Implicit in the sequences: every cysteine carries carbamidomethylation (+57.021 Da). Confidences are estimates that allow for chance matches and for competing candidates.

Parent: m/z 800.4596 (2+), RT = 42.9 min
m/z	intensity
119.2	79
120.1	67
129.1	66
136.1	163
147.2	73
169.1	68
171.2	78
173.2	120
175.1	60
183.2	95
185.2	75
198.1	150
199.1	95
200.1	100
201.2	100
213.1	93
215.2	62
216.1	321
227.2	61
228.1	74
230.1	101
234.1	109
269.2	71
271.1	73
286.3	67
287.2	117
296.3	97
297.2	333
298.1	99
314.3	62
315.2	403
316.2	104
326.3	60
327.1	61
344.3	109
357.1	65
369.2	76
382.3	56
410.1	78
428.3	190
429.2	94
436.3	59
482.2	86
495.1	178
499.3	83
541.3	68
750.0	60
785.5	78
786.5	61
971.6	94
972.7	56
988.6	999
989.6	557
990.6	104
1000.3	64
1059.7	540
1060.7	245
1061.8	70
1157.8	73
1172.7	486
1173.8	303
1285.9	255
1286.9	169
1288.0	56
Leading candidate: NTVIIAPPTIYLER
Match confidence: high, 90%
Formula: C74H122N18O21 | Calculated monoisotopic mass: 1598.9032 Da | Precursor mass error: +0.9 ppm | Explained intensity: 63% | Precursor neutral mass: 1598.905 Da | Residues whose order the peaks leave open: N1-T2, P7-E13
Fragment ions:
m/z 988.6: y8
m/z 989.6: y8 M+1
m/z 1059.7: y9
m/z 1172.7: y10
m/z 315.2: b3
m/z 297.2: b3-H2O
m/z 216.1: b2
m/z 1173.8: y10 M+1
m/z 1285.9: y11
m/z 1060.7: y9 M+1
m/z 428.3: b4
m/z 495.1: y8++
m/z 1286.9: y11 M+1
m/z 136.1: Y immonium
m/z 198.1: b2-H2O
m/z 287.2: a3 or y2-NH3
m/z 971.6: y8-NH3
m/z 541.3: b5
m/z 286.3: y2-H2O
m/z 175.1: y1
m/z 972.7: y8-NH3 M+1

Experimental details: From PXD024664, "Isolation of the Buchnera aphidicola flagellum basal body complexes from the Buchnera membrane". Sample source (organism): Buchnera aphidicola str. APS (Acyrthosiphon pisum). Conditions of this sample: strain: APS (symbiont of Acyrthosiphon pisum); material: Buchnera cells isolated from pea aphids; host: Acyrthosiphon pisum line LSR1, 4th instar. The protease used was trypsin. The instrument was Orbitrap Fusion. Expect fragment mass errors of up to 0.5 m/z.